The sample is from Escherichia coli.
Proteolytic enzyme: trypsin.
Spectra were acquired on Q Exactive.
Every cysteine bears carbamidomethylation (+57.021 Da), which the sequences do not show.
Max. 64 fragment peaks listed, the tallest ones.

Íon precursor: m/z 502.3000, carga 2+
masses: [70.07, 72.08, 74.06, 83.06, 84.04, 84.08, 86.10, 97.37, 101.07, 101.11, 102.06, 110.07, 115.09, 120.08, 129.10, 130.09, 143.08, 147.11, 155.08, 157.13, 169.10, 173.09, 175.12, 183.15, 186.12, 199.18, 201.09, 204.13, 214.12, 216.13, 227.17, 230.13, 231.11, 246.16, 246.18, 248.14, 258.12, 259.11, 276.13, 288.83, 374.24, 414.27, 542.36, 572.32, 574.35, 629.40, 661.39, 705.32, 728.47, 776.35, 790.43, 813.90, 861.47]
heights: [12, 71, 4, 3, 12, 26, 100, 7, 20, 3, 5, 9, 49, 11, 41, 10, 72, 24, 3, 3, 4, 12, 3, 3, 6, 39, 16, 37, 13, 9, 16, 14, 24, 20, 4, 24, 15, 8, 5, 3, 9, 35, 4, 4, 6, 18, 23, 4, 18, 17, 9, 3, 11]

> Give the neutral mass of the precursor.
1002.585 Da [(m/z − 1.00728) × 2].

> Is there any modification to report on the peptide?
No reportable modification.

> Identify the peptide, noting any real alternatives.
{"QFVSKPIGK": 0.99}

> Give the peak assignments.
70.07 = Imm-P | 72.08 = Imm-V | 84.04 = Imm-Q-NH3 | 84.08 = Imm-K-NH3 | 86.10 = Imm-L/I | 101.07 = a1 | 101.11 = Imm-K | 120.08 = Imm-F | 129.10 = y1-H2O | 130.09 = y1-NH3 | 147.11 = y1 | 186.12 = y2-H2O | 204.13 = y2 | 216.13 = internal SK | 248.14 = a2 | 258.12 = b2-H2O | 259.11 = b2-NH3 | 276.13 = b2 | 414.27 = y4 | 542.36 = y5 | 572.32 = b5-H2O | 629.40 = y6 | 728.47 = y7
Probably co-isolated: AAAESSIQVK [z=2] - 143.08 = b2 | 214.12 = b3 | 246.18 = y2 | 374.24 = y3 | 574.35 = y5 | 661.39 = y6 | 790.43 = y7 | 861.47 = y8